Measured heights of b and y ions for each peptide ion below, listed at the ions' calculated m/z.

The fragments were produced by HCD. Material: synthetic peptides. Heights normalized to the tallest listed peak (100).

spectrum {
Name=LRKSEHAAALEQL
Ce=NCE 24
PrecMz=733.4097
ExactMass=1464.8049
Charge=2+
peak_mz  intensity  label
260.160  14  y(2)
539.312  14  b(10)^2+
603.833  43  b(11)^2+
667.862  100  b(12)^2+
1077.616  14  b(10)
1206.659  14  b(11)
}

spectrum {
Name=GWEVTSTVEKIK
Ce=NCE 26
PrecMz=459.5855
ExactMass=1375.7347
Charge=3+
peak_mz  intensity  label
147.113  8  y(1)
244.108  69  b(2)
260.197  3  y(2)
308.705  2  y(5)^2+
359.229  3  y(6)^2+
373.151  7  b(3)
388.292  4  y(3)
402.745  7  y(7)^2+
453.269  32  y(8)^2+
502.803  36  y(9)^2+
517.334  12  y(4)
567.324  100  y(10)^2+
616.403  11  y(5)
717.451  13  y(6)
804.483  20  y(7)
905.530  31  y(8)
}

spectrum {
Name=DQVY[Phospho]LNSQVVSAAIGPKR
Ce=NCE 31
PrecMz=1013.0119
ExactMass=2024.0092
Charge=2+
peak_mz  intensity  label
175.119  22  y(1)
244.093  79  b(2)
343.161  40  b(3)
400.267  17  y(3)
457.288  86  y(4)
570.372  32  y(5)
586.191  68  b(4)
641.409  37  y(6)
663.878  5  y(13)^2+
699.275  26  b(5)
712.446  28  y(7)
799.478  100  y(8)
813.318  7  b(6)
841.935  28  y(15)^2+
891.469  26  y(16)^2+
898.547  91  y(9)
900.350  8  b(7)
997.615  66  y(10)
1125.674  33  y(11)
1127.477  19  b(9)
1212.706  62  y(12)
1326.749  84  y(13)
1439.833  44  y(14)
1682.863  15  y(15)
}

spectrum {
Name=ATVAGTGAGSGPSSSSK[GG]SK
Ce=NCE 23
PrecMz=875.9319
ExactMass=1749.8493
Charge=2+
peak_mz  intensity  label
147.113  5  y(1)
234.145  17  y(2)
272.160  7  b(3)
343.198  21  b(4)
501.267  16  b(6)
558.288  12  b(7)
563.315  9  y(4)
629.325  19  b(8)
650.347  15  y(5)
676.326  17  y(14)^2+
686.347  9  b(9)
704.837  66  y(15)^2+
737.379  16  y(6)
740.355  79  y(16)^2+
773.379  22  b(10)
789.890  54  y(17)^2+
830.400  13  b(11)
840.413  7  y(18)^2+
921.464  49  y(8)
978.485  69  y(9)
1014.485  8  b(13)
1065.517  33  y(10)
1101.517  6  b(14)
1122.539  100  y(11)
1193.576  30  y(12)
1250.597  59  y(13)
1351.645  21  y(14)
1408.666  44  y(15)
1479.703  13  y(16)
1517.719  11  b(17)
}

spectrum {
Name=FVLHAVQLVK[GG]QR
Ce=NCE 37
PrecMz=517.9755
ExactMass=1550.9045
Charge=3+
peak_mz  intensity  label
175.119  95  y(1)
247.144  14  b(2)
303.178  25  y(2)
398.229  7  b(7)^2+
497.287  16  b(4)
545.315  100  y(3)
568.324  51  b(5)
644.384  65  y(4)
667.393  32  b(6)
757.468  32  y(5)
795.451  39  b(7)
885.526  11  y(6)
1055.632  25  y(8)
}

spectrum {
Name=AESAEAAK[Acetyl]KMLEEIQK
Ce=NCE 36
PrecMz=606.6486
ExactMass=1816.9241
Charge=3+
peak_mz  intensity  label
147.113  26  y(1)
201.087  100  b(2)
259.153  3  y(4)^2+
275.171  24  y(2)
288.119  33  b(3)
359.156  12  b(4)
388.255  22  y(3)
509.784  4  y(8)^2+
517.298  22  y(4)
594.836  13  y(9)^2+
630.355  18  y(10)^2+
646.341  22  y(5)
665.874  27  y(11)^2+
730.395  12  y(12)^2+
759.425  27  y(6)
765.913  10  y(13)^2+
809.429  29  y(14)^2+
890.465  42  y(7)
1018.560  41  y(8)
1188.666  17  y(9)
1259.703  13  y(10)
1330.740  4  y(11)
}

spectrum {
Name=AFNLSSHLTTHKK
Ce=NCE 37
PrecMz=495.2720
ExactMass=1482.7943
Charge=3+
peak_mz  intensity  label
147.113  69  y(1)
219.113  100  b(2)
275.208  90  y(2)
333.156  29  b(3)
364.227  3  y(6)^2+
412.267  47  y(3)
432.756  64  y(7)^2+
446.240  3  b(4)
476.272  37  y(8)^2+
513.314  38  y(4)
519.788  80  y(9)^2+
576.330  51  y(10)^2+
614.362  95  y(5)
620.304  2  b(6)
633.352  52  y(11)^2+
706.886  10  y(12)^2+
727.446  88  y(6)
864.505  34  y(7)
951.537  40  y(8)
1038.569  72  y(9)
1151.653  6  y(10)
}

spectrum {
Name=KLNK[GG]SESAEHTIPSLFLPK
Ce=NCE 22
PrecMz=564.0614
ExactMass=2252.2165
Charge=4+
peak_mz  intensity  label
147.113  3  y(1)
242.186  3  b(2)
244.166  18  y(2)
252.663  6  y(4)^2+
299.687  13  b(4)^2+
309.205  4  y(5)^2+
343.203  9  b(5)^2+
356.229  6  b(3)
357.250  7  y(3)
401.247  100  y(7)^2+
407.725  26  b(6)^2+
413.542  1  b(10)^3+
447.225  24  b(11)^3+
451.241  6  b(7)^2+
457.789  1  y(8)^2+
484.920  18  b(12)^3+
486.759  2  b(8)^2+
504.318  24  y(4)
517.271  3  b(13)^3+
546.281  7  b(14)^3+
552.626  2  y(15)^3+
576.842  2  y(10)^2+
598.367  4  b(4)
617.402  7  y(5)
619.810  8  b(10)^2+
632.999  1  b(16)^3+
633.339  6  y(16)^3+
641.364  3  y(11)^2+
670.334  52  b(11)^2+
670.693  1  b(17)^3+
671.353  17  y(17)^3+
676.882  8  y(12)^2+
685.399  3  b(5)
704.434  9  y(6)
709.048  3  y(18)^3+
720.398  61  y(13)^2+
726.876  54  b(12)^2+
775.402  2  b(13)^2+
784.920  18  y(14)^2+
801.487  71  y(7)
814.442  3  b(6)
818.918  15  b(14)^2+
828.436  13  y(15)^2+
875.460  7  b(15)^2+
948.994  3  b(16)^2+
949.505  3  y(16)^2+
}

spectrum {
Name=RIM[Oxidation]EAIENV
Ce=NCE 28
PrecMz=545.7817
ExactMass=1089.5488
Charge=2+
peak_mz  intensity  label
118.086  13  y(1)
232.129  33  y(2)
273.639  2  b(4)^2+
309.157  24  b(5)^2+
361.172  7  y(3)
365.699  5  b(6)^2+
417.228  4  b(3)
430.221  6  b(7)^2+
487.242  3  b(8)^2+
546.270  27  b(4)
617.308  59  b(5)
730.392  100  b(6)
859.434  89  b(7)
973.477  30  b(8)
}

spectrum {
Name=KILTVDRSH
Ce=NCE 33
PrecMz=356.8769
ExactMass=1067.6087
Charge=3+
peak_mz  intensity  label
156.077  100  y(1)
200.109  4  y(3)^2+
242.186  3  b(2)
243.109  8  y(2)
307.156  8  y(5)^2+
355.270  2  b(3)
357.680  20  y(6)^2+
399.210  14  y(3)
414.222  10  y(7)^2+
470.764  3  y(8)^2+
514.237  27  y(4)
613.305  29  y(5)
714.353  45  y(6)
827.437  10  y(7)
}